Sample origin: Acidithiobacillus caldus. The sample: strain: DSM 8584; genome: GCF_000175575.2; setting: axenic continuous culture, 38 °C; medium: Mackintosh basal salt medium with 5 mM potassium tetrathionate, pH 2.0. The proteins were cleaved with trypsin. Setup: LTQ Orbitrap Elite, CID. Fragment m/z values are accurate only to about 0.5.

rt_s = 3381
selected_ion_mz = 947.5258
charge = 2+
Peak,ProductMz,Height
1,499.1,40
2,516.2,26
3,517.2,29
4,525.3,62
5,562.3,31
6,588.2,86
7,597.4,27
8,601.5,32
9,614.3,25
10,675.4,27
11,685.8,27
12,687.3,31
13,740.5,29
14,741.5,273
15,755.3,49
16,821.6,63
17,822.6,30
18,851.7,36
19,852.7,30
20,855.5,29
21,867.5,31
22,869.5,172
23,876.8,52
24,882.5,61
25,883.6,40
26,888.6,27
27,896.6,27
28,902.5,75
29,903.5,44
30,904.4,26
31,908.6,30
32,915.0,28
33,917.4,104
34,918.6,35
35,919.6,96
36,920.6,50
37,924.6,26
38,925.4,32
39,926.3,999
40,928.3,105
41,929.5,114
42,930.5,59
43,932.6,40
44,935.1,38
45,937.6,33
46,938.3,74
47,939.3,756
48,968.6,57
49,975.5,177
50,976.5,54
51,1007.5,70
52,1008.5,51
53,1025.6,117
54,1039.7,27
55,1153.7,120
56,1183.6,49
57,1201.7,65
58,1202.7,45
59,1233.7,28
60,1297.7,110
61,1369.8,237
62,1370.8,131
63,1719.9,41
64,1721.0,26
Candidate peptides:
* AVLAVQEGSAVQPGDILAR - 0.90
Mods: none
Molecular formula: C82H140N24O27
Precursor error: +2.7 ppm
Intensity explained: 19%
Protein match: DNA-directed RNA polymerase subunit beta' (rpoC, A0A1E7YXM4)
Protein positions: 1093-1111
Taxon: Acidithiobacillus caldus
Fragment assignments:
740.5  a8
741.5  y7
855.5  b9
869.5  y8
908.6  b10-H2O
968.6  y9
1007.5  b11-H2O
1025.6  b11
1039.7  y10
1153.7  b12
1183.6  y12
1233.7  b13-NH3
1719.9  b18
1721.0  b18 iso1